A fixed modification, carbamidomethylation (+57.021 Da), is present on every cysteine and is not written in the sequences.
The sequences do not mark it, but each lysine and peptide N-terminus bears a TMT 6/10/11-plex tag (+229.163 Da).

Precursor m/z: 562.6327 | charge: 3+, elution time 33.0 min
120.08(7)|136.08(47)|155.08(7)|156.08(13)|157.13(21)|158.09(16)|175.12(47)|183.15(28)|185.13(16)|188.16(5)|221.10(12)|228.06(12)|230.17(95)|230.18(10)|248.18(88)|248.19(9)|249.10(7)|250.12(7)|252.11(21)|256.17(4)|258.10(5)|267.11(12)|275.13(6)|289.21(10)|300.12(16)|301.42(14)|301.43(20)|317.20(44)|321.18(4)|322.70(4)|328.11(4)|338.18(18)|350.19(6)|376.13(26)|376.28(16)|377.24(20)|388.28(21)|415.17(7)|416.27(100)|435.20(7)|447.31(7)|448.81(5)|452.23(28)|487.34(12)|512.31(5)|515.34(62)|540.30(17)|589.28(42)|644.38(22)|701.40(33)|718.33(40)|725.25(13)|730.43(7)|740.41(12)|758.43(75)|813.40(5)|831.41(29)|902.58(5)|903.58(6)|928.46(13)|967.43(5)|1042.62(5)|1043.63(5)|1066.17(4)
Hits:
* SVVEGGPLEHNYR (0.99)
Mods: only the fixed ones | Chemical formula: C71[13C]4H117N20[15N]O23 | Intensity explained: 65% | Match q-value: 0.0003 | Protein match: Carbonic anhydrase 5B, mitochondrial (Ca5b, Q9QZA0) | Organism: Mus musculus | Residues the ladder does not order: none
Assigned peaks:
120.08(7) "?"|136.08(47) "immonium Y"|155.08(7) "int GP"|156.08(13) "?"|157.13(21) "?"|158.09(16) "y1-NH3"|175.12(47) "y1"|183.15(28) "?"|185.13(16) "?"|188.16(5) "?"|221.10(12) "?"|228.06(12) "?"|230.17(95) "whole tag"|230.18(10) "?"|248.18(88) "?"|248.19(9) "?"|249.10(7) "int EH-H2O"|250.12(7) "?"|252.11(21) "int HN"|256.17(4) "?"|258.10(5) "?"|267.11(12) "int EH"|275.13(6) "?"|289.21(10) "a1"|300.12(16) "?"|301.42(14) "?"|301.43(20) "?"|317.20(44) "b1"|321.18(4) "?"|322.70(4) "?"|328.11(4) "?"|338.18(18) "y2"|350.19(6) "?"|376.13(26) "?"|376.28(16) "?"|377.24(20) "?"|388.28(21) "a2"|415.17(7) "int HNY"|416.27(100) "b2"|435.20(7) "y3-NH3"|447.31(7) "?"|448.81(5) "?"|452.23(28) "y3"|487.34(12) "a3"|512.31(5) "?"|515.34(62) "b3"|540.30(17) "?"|589.28(42) "y4"|644.38(22) "b4"|701.40(33) "b5"|718.33(40) "y5"|725.25(13) "?"|730.43(7) "a6"|740.41(12) "b6-H2O"|758.43(75) "b6"|813.40(5) "y6-H2O"|831.41(29) "y6"|902.58(5) "?"|903.58(6) "?"|928.46(13) "y7"|967.43(5) "?"|1042.62(5) "?"|1043.63(5) "?"|1066.17(4) "?"

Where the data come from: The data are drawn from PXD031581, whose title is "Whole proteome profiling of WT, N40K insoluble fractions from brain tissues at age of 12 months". Sample source (organism): Mus musculus. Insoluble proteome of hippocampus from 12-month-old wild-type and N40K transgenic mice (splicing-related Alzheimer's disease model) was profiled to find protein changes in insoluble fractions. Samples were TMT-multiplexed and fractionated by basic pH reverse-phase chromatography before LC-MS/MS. Conditions of this sample: run type: fraction series; material: hippocampus; time: 12 months of age; extract: RIPA-insoluble fraction (8 M urea, 2% SDS); tmt mix: wild type and N40K transgenic; fraction: 34. Cleavage enzyme: trypsin. Fragment spectra were generated by HCD and measured on Q Exactive HF.